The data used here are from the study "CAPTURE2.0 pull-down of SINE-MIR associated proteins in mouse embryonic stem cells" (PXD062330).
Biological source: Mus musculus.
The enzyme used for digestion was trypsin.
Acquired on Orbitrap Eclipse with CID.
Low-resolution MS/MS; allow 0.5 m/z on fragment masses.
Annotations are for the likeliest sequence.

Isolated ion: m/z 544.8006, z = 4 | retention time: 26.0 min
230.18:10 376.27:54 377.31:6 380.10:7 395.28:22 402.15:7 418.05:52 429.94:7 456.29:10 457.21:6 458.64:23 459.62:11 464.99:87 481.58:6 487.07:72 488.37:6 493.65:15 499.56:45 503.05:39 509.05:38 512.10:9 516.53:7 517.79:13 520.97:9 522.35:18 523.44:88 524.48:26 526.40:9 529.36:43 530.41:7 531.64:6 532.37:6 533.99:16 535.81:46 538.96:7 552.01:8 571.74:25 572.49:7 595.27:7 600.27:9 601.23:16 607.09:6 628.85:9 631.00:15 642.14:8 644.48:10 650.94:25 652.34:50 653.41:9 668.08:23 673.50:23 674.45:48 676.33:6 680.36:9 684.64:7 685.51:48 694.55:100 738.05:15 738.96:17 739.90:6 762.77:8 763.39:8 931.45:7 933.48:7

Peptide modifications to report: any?
Yes, it carries a TMT 6/10/11-plex tag on the N-terminus, a TMT 6/10/11-plex tag on K3 and a TMT 6/10/11-plex tag on K13.

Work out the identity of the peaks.
| m/z | ion |
|---|---|
| 376.27 | y1 |
| 377.31 | y1 M+1 |
| 395.28 | y4^2 |
| 402.15 | a2 |
| 509.05 | b10^3 or y7-H2O^2 |
| 517.79 | y7^2 |
| 523.44 | y2 |
| 524.48 | y2 M+1 |
| 571.74 | b6^2 |
| 600.27 | b7^2 |
| 601.23 | b12^3 |
| 631.00 | y9^2 |
| 650.94 | b8^2 |
| 652.34 | y3 |
| 653.41 | y3 M+1 |
| 685.51 | b9-H2O^2 |
| 694.55 | b9^2 |

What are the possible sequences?
(+229.16)-AEK(+229.16)EPEGTSHEFK(+229.16) - 99%

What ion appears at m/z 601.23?
The signal at m/z 601.23 corresponds to b12^3, namely the first 12 residues (AEKEPEGTSHEF), charge 3+.